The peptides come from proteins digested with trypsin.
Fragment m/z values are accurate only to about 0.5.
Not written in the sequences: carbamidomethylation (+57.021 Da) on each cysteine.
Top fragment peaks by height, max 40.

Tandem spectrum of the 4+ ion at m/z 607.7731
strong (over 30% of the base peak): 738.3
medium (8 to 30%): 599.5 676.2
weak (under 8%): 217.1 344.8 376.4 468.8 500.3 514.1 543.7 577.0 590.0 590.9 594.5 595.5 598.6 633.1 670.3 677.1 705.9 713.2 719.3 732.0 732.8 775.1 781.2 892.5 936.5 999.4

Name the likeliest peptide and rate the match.
SEGEEIDEEEETDEGKRPPPR
P(correct): 0.99
Other candidates: none close

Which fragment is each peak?
217.1  b2
577.0  y10++
595.5  y15+++
676.2  y17+++
719.3  y18+++
738.3  y19+++

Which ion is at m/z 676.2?
m/z 676.2 = y17+++; the last 17 residues (EIDEEEETDEGKRPPPR), charge 3+.

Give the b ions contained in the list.
b2.

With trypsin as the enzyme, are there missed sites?
Missed after K16; count 1.